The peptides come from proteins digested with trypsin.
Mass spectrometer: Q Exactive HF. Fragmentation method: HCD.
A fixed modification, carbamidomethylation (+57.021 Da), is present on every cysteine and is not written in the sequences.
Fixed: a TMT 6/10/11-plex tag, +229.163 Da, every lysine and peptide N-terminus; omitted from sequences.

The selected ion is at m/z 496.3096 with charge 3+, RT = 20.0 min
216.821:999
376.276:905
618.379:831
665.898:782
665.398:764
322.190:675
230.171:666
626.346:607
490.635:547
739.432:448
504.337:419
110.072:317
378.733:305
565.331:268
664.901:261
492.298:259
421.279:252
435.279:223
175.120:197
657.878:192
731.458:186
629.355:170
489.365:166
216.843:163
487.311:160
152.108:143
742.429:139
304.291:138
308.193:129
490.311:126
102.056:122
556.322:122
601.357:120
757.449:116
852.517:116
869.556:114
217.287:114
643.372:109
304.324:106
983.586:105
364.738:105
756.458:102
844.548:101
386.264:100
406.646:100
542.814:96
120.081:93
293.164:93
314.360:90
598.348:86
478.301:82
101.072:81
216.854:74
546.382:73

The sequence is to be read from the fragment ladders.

The precursor m/z of 496.3096 at charge 3+ translates to a neutral mass of 1485.907 Da.

y series read C-terminus first; origin at water plus a proton (19.018):
y1 376.276: +357.258 = K(+229.16)
y2 504.337: +128.061 = Q
y3 618.379: +114.042 = N
y4 731.458: +113.079 = L/I
y5 844.548: +113.090 = L/I
Mass difference, last y ion to MH+: 642.37 = a gap of unknown composition

b ladder (N-terminus first), start = proton (1.007):
b? 643.372: +642.365 = a gap of unknown composition
b? 756.458: +113.086 = L/I
b? 869.556: +113.098 = L/I
b? 983.586: +114.030 = N
Step from the last b ion to MH+ less water: 485.32 = a gap that may be K(+229.16) + Q (this step gives no order)

Reading, N- to C-terminus: <642.365>LLNQK (unresolved stretches are given as masses). L = Leu or Ile.

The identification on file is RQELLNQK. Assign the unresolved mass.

642.365 = (tmt)-RQE (calculated 642.365)
The peptide's calculated mass is 1485.903 Da.

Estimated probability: 0.99
What each peak is:
Q immonium 101.072
E immonium 102.056
tag ion 230.171
b3²⁺ 322.190
y1 376.276
b4²⁺ 378.733
b5²⁺ 435.279
y6-H2O²⁺ 478.301
y2-NH3 487.311
prec-H2O³⁺ 490.311
prec-NH3³⁺ 490.635
b6²⁺ 492.298
y2 504.337
y7-NH3²⁺ 542.814
b7²⁺ 556.322
y3-NH3 601.357
y3 618.379
b3-NH3 626.346
b3 643.372
y4 731.458
b4-NH3 739.432
b4 756.458
y5 844.548
b5-NH3 852.517
b5 869.556
b6 983.586